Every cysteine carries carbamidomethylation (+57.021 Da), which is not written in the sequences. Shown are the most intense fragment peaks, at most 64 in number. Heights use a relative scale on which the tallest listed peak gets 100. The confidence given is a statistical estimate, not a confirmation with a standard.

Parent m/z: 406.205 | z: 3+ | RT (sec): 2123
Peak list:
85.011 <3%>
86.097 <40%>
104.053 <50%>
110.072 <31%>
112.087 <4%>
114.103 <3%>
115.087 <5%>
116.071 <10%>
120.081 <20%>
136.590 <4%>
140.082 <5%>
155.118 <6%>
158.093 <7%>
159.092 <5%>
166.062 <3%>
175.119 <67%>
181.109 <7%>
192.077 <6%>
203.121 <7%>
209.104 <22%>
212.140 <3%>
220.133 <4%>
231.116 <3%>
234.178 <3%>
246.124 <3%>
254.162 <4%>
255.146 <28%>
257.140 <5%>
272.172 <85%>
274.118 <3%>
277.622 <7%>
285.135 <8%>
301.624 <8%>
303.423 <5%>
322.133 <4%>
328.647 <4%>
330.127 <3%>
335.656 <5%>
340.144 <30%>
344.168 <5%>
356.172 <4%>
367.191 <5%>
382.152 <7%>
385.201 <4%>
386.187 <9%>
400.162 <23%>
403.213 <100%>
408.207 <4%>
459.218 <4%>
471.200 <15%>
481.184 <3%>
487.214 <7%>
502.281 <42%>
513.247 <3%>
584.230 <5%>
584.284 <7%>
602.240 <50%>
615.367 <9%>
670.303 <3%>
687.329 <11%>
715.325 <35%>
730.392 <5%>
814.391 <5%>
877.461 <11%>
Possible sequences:
1. MAHFDLVMPR (0.99)
Modifications: none; Monoisotopic mass: 1215.5893 Da; Matched intensity: 87%; Bonds covered: 7 of 9; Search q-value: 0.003; Protein match: Multicopper oxidase (NITINOP_1014, A0A0S4KPR2); Residues: 2231-2240; Species: Candidatus Nitrospira; Observed mass: 1215.593 Da; Termini: one end was not made by the enzyme; Order not shown by the fragments: M1-H3
Ions assigned: 175.119: y1 +R | 272.172: y2 +P | 136.590: y2++ | 403.213: y3 +M | 502.281: y4 +V | 615.367: y5 +L | 730.392: y6 +D | 877.461: y7 +F | 340.144: b3 +MAH | 487.214: b4 +F | 602.240: b5 +D | 301.624: b5++ | 715.325: b6 +L | 814.391: b7 +V | 158.093: y1-NH3 | 254.162: y2-H2O | 255.146: y2-NH3 | 385.201: y3-H2O | 386.187: y3-NH3 | 322.133: b3-H2O | 584.230: b5-H2O | 459.218: a4 | 687.329: a6 | 181.109: internal-AH-CO | 203.121: internal-VM-CO | 209.104: internal-AH | 231.116: internal-VM | 257.140: internal-HF-CO | 285.135: internal-HF | 356.172: internal-AHF | 400.162: internal-HFD | 471.200: internal-AHFD | 513.247: internal-HFDL | 86.097: imm. L/I | 104.053: imm. M | 110.072: imm. H | 112.087: imm. R-NH3 | 120.081: imm. F

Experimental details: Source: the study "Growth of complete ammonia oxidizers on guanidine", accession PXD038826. Source organism: Candidatus Nitrospira inopinata. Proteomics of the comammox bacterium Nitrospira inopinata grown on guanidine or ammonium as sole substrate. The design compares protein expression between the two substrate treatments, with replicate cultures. Digest: trypsin. Precursors were fragmented using HCD; instrument: Q Exactive HF.